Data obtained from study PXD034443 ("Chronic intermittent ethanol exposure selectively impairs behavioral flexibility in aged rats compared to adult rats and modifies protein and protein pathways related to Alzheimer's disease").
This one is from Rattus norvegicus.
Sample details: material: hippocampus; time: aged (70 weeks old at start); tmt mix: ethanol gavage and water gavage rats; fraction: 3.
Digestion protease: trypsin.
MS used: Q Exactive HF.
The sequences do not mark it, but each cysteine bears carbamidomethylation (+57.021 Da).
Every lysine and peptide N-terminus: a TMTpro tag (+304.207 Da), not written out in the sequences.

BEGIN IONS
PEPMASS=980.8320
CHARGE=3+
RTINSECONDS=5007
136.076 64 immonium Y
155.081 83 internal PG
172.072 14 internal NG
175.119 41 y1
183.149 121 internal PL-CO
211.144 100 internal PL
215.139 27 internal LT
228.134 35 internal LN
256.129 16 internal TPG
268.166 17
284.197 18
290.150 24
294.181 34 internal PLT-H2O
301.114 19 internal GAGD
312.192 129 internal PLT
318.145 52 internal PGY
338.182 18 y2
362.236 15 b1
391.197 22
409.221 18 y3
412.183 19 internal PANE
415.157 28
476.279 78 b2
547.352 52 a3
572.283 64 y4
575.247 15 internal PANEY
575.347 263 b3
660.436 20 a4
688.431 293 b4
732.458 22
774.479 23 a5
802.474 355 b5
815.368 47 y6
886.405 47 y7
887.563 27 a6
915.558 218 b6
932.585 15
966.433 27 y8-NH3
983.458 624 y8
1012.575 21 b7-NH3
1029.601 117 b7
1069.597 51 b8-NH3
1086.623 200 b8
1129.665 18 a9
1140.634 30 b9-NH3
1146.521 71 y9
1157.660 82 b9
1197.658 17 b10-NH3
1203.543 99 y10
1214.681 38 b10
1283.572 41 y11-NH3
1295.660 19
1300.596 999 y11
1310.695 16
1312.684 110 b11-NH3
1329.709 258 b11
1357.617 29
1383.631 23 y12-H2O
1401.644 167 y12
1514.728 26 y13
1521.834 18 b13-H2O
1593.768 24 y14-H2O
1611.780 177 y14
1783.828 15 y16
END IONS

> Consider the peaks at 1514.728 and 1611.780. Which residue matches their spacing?
It works out to 97.052, which fits proline (P) (residue mass 97.053).

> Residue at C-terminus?
R, that is, arginine.

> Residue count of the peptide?
Residues: 25.

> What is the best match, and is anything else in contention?
GNVLNLNGAGDPLTPGYPANEYAYR
Est. probability: 99%